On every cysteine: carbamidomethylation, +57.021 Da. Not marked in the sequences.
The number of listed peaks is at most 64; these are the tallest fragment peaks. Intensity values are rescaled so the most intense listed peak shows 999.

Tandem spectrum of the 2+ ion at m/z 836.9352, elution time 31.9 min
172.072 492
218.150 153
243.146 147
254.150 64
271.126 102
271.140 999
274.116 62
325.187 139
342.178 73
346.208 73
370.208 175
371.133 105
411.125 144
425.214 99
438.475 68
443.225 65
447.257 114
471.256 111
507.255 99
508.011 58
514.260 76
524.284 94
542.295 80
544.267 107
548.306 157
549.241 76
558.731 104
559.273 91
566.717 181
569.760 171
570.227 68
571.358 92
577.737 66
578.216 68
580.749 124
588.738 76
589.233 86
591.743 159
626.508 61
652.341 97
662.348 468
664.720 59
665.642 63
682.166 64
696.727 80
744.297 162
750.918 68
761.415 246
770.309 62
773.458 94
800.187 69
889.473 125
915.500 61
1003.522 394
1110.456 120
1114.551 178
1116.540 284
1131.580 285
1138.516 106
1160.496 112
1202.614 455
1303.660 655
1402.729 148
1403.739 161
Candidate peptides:
1) GNVVTAQNQVNTTQAK (confidence 0.99)
Formula: C68H117N23O26 | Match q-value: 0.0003 | Precursor neutral mass: 1671.856 Da
Ion assignments:
271.140,b3
1303.660,y12
172.072,b2
662.348,y6
1202.614,y11
1003.522,y9
1131.580,y10
761.415,y7
1114.551,y10-NH3
370.208,b4
1403.739,y13 13C
548.306,y5
218.150,y2
1402.729,y13
243.146,a3
889.473,y8
447.257,y4
471.256,b5
524.284,b6-H2O
542.295,b6
342.178,NQV internal
346.208,y3
443.225,QVNT internal

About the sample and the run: Digested with trypsin. Run on Q Exactive HF.